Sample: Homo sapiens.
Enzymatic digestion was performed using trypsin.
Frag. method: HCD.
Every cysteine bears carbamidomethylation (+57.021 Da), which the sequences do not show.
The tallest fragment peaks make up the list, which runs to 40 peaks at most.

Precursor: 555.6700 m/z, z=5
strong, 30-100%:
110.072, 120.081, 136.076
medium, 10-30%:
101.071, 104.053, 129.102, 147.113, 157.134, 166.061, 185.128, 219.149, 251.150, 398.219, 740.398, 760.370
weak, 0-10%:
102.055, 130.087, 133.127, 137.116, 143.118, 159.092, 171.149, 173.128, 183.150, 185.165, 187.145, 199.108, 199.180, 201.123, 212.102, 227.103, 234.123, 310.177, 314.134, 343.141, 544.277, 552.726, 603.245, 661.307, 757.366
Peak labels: y1 = 147.113 | y2 = 310.177 | y4 = 544.277 | y6 = 740.398 | y1-H2O = 129.102 | y1-NH3 = 130.087 | a2 = 219.149 | internal PE-CO = 199.108 | internal PE = 227.103 | internal IH = 251.150 | internal PES = 314.134 | internal FIH = 398.219 | imm Q = 101.071 | imm E = 102.055 | imm M = 104.053 | imm H = 110.072 | imm F = 120.081 | imm Y = 136.076 | imm W = 159.092
Best match: VFIHPESPSTGHYWMHQPVSFYK
Reliability: 60%
Next best: none